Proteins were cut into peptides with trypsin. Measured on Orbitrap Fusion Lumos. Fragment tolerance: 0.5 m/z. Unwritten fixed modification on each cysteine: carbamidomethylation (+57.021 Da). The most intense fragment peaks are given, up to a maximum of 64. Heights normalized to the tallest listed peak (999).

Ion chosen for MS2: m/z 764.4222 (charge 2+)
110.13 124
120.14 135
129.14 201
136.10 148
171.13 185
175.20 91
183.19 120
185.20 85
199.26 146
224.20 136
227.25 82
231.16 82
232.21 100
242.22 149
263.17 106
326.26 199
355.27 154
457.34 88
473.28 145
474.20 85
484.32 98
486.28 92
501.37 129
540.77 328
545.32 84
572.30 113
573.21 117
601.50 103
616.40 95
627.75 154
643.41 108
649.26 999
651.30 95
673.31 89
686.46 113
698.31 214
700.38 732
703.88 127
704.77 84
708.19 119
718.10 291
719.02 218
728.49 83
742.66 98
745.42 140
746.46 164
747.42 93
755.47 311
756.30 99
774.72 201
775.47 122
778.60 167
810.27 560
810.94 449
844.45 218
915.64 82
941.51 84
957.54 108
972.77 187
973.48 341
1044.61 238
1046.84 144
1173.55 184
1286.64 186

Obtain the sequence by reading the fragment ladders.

The 2+ precursor ion, m/z 764.4222, has neutral mass 1526.830 Da.

y series | from C-terminus | start H2O + H+ (19.018):
y1 175.20: +156.18 = R
y ion 501.37: +326.17 = tentatively Y + Y
y ion 616.40: +115.03 = D
y ion 745.42: +129.02 = E
y ion 844.45: +99.03 = V
y ion 957.54: +113.09 = L/I
y ion 1044.61: +87.07 = S
y ion 1173.55: +128.94 = E
y ion 1286.64: +113.09 = L/I
What is left from the last y ion to MH+: 241.20 = possibly K/Q + L/I

For the b series, read from the N-terminus and start from a proton (1.007):
b2 242.22: +241.21 = possibly K/Q + L/I
b3 355.27: +113.05 = L/I
b4 484.32: +129.05 = E

These steps get as far as <gap 241.21>LESLVED<gap 326.17>R, leaving the gaps open. Any L could be I.

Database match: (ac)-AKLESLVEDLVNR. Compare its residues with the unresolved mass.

- (ac)-AK: calculated 241.143, observed 241.21
- LVN: calculated 326.195, observed 326.17
Whole peptide: calculated 1526.830 Da, measured 1526.830.

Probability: 85%
Peak identities:
175.20 → y1 +R
501.37 → y4 +LVN
616.40 → y5 +D
745.42 → y6 +E
844.45 → y7 +V
957.54 → y8 +L
1044.61 → y9 +S
1173.55 → y10 +E
1286.64 → y11 +L
708.19 → y12²⁺ +K
242.22 → b2 +(ac)-AK
355.27 → b3 +L
484.32 → b4 +E
224.20 → b2-H2O
755.47 → prec-H2O²⁺